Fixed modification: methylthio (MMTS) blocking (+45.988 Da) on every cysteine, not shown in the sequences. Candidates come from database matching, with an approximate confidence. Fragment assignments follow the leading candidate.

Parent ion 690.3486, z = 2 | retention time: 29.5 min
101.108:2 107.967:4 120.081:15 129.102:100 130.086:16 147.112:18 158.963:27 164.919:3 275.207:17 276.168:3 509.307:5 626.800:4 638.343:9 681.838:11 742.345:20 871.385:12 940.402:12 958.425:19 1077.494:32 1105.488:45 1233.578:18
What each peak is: 147.11 y1 | 275.21 y2 | 509.31 y4 | 638.34 y5 | 742.35 b6 | 871.39 b7 | 958.43 b8 | 1105.49 b9 | 1233.58 b10 | 129.10 y1-H2O | 130.09 y1-NH3 | 940.40 b8-H2O | 1077.49 a9 | 681.84 prec-NH3^2+ | 276.17 int(FK) | 101.11 immonium K | 120.08 immonium F
Possible identities:
1. LRDQNDESFKK, firm
Molecular formula: C58H94N18O21
Calculated monoisotopic mass: 1378.6841 Da
Matched intensity: 90%
Protein: RING finger protein PSH1 (PSH1, Q12161)
Order not shown by the fragments: L1-D6

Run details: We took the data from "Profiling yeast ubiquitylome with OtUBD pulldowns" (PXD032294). Organism: Saccharomyces cerevisiae. Experimental condition: material: whole cell lysate, affinity pulldown eluate; medium: YPD; time: mid-exponential phase. Digestion protease: trypsin. The instrument in this experiment was Q Exactive.